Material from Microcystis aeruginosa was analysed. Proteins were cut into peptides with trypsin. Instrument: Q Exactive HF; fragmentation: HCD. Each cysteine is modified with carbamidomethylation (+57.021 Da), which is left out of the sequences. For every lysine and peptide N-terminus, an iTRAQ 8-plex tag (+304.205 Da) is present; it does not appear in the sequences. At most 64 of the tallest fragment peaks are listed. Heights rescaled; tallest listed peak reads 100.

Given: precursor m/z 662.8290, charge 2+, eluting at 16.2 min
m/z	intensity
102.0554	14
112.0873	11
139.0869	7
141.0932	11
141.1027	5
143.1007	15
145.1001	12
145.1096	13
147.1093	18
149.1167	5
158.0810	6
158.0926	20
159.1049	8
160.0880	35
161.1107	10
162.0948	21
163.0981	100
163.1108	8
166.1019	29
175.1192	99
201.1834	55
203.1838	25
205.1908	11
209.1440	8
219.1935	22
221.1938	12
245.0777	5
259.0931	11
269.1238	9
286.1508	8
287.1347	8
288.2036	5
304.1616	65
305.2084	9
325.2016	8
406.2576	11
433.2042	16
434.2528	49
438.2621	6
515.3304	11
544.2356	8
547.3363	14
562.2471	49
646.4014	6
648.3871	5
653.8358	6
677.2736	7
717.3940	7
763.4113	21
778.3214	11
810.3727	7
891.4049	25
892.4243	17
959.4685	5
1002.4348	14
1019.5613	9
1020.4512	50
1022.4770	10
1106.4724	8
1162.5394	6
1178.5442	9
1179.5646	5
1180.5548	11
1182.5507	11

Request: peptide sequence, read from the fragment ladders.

Converting the precursor at m/z 662.8290 (2+) to neutral mass gives 1323.643 Da.

Stepping through the y ions from the C-terminus, beginning from water plus a proton (19.018):
y1 175.1192: +156.1014 = R
y2 304.1616: +129.0424 = E
y3 433.2042: +129.0426 = E
y4 562.2471: +129.0429 = E
y5 677.2736: +115.0265 = D
y6 778.3214: +101.0478 = T
y7 891.4049: +113.0835 = L/I
Taking the last y ion from MH+ leaves 433.25 = E with the terminal +304.21

From the N-terminus, the b series, with one proton (1.007) as its origin:
b1 434.2528: +433.2455 = E with the terminal +304.21
b2 547.3363: +113.0835 = L/I
b3 648.3871: +101.0508 = T
b4 763.4113: +115.0242 = D

ELTDEEER is the matched peptide, and its calculated mass is 1323.646 Da. The mass differences alone cannot distinguish L from I.

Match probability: 99%
Fragment matches:
y1 175.1192
y2 304.1616
y4 562.2471
b1 434.2528
y7 891.4049
b4 763.4113
y1-NH3 158.0926
y3 433.2042
b2 547.3363
imm(E) 102.0554
imm(R-NH3) 112.0873
a1 406.2576
y6 778.3214
y2-H2O 286.1508
y4-H2O 544.2356
y2-NH3 287.1347
y5 677.2736
b3 648.3871